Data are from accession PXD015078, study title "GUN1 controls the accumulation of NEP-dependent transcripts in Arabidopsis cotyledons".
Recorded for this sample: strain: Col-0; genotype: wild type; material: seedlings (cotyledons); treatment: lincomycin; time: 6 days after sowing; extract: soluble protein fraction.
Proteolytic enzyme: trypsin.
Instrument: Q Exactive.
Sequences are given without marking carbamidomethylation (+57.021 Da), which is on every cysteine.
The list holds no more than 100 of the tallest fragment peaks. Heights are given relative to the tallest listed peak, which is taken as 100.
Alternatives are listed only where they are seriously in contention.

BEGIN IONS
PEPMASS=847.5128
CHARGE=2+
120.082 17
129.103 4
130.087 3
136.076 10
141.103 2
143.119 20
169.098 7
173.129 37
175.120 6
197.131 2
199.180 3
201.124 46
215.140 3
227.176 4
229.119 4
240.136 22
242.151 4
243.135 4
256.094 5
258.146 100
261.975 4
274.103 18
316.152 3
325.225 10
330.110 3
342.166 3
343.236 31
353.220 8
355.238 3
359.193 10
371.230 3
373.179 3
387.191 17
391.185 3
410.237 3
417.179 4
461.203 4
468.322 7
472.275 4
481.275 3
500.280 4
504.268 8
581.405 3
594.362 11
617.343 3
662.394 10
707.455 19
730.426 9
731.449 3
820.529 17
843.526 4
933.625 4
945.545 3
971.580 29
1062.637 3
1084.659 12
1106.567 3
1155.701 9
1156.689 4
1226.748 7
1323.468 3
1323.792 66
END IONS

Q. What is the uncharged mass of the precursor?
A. The expression (m/z − 1.00728) × 2 evaluates to 1693.011 Da.

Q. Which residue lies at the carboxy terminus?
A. Lysine, written K.

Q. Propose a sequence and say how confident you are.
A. TVGIPAAIGALLLIEDK, high

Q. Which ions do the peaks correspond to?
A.
129.103	y1-18
130.087	y1-17
141.103	internal-PA-28
169.098	internal-PA
173.129	a2
199.180	internal-LL-28
201.124	b2
215.140	internal-IE-28
227.176	internal-LL
240.136	b3-18
242.151	internal-AIG
243.135	internal-IE
258.146	b3
343.236	a4
353.220	b4-18
355.238	internal-IGAL
371.230	b4
373.179	y3-18
391.185	y3
481.275	internal-PAAIGA
504.268	y4
617.343	y5
662.394	y13^2
730.426	y6
843.526	y7
971.580	y9
1084.659	y10
1155.701	y11
1226.748	y12
1323.792	y13

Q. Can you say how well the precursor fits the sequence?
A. The calculated value is m/z 847.5086, and the resulting error is +5.0 ppm.